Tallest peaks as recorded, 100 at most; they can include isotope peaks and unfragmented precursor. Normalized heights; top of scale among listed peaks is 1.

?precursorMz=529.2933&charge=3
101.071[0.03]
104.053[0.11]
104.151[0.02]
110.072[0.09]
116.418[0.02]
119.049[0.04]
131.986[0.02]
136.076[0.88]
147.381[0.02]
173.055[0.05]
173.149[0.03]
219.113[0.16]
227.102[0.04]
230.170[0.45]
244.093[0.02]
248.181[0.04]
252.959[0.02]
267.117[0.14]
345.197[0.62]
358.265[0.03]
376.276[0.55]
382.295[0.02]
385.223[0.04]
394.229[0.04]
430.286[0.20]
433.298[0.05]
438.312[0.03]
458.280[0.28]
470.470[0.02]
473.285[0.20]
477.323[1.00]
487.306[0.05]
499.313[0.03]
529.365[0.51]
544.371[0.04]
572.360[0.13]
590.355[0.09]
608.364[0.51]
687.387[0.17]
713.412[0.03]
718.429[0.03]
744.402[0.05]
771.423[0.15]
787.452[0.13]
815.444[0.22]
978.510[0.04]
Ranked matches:
* K[+229.1629]DVDGAYMTK[+229.1629] (probable, 95%)
Formula: C64[13C]8H118N14[15N]2O21S
Calculated monoisotopic mass: 1584.8587 Da
Precursor mass error: -0.4 ppm
Intensity explained: 61%
Observed mass: 1584.858 Da
Stretches of unproven order: K1-V3
Fragment assignments: 376.276 (y1), 477.323 (y2), 608.364 (y3), 771.423 (y4), 572.360 (b3), 687.387 (b4), 744.402 (b5), 815.444 (b6), 978.510 (b7), 358.265 (y1-H2O), 590.355 (y3-H2O), 787.452 (a6), 173.055 (DG internal), 244.093 (DGA internal), 104.053 (imm M), 136.076 (imm Y), 230.170 (whole tag)

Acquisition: Organism: Homo sapiens. Experimental condition: material: lysate mix of HEK293, K-562, HepG2 cells and placenta; method: kinobeads pull-down, TMT labelled. Cleaved with trypsin.